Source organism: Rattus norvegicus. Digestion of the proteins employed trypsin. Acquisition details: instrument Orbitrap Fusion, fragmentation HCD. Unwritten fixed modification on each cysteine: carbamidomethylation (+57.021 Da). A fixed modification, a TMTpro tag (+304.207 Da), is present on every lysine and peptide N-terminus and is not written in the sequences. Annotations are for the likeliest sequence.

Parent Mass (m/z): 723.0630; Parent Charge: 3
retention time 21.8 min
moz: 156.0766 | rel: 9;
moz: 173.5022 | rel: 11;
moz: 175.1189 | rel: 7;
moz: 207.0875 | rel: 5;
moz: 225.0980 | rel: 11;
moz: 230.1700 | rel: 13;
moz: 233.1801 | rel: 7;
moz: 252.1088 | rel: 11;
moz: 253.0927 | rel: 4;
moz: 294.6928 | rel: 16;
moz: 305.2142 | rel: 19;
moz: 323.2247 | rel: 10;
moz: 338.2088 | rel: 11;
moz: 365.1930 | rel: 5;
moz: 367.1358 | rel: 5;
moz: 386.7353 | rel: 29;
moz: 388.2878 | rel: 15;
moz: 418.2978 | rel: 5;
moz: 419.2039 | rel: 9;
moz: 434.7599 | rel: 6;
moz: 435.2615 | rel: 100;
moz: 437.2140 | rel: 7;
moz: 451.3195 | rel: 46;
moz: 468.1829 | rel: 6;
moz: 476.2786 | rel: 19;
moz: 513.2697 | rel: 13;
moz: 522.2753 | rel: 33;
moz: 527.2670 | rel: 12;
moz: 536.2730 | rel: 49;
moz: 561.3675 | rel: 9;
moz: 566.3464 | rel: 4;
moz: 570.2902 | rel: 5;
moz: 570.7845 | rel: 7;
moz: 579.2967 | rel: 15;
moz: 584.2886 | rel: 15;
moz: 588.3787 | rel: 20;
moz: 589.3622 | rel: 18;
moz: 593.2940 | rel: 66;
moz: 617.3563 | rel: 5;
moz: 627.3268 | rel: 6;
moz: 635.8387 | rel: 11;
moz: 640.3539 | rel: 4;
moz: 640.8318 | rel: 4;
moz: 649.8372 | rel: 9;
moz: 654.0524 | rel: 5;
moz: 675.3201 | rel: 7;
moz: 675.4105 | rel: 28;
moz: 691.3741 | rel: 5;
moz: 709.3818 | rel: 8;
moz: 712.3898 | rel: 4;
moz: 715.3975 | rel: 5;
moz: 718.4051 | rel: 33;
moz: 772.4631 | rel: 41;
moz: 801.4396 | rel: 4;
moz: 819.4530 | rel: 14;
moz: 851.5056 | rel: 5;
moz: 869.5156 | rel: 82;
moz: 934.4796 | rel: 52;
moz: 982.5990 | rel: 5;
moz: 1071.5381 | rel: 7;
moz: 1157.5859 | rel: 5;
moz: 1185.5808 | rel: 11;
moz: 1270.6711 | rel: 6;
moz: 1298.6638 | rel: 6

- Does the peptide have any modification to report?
  No, nothing to report.

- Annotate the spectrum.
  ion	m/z
y1+	451.3195
y2+	588.3787
y2++	294.6928
y3+	675.4105
y3++	338.2088
y4+	772.4631
y4++	386.7353
y5+	869.5156
y5++	435.2615
y6+	982.5990
b2+	476.2786
b3+	589.3622
b4+	718.4051
b5+	819.4530
b8+	1185.5808
b8++	593.2940
b9+	1298.6638
b9++	649.8372
y5-H2O+	851.5056
b5-H2O+	801.4396
b7-NH3++	527.2670
b8-H2O++	584.2886
b9-H2O++	640.8318
a3+	561.3675
a8+	1157.5859
a9+	1270.6711
internal SH-H2O	207.0875
internal SH	225.0980
internal NH	252.1088
internal HD	253.0927
internal NHD	367.1358
internal PPSH	419.2039
internal TNHD	468.1829
intact tag	305.2142

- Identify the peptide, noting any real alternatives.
  GNIETNHDLPPSHK (99%)

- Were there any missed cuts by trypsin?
  No, none.

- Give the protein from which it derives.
  Isocitrate dehydrogenase [NAD] subunit gamma 1, mitochondrial (Idh3g, P41565), residues 116 to 129.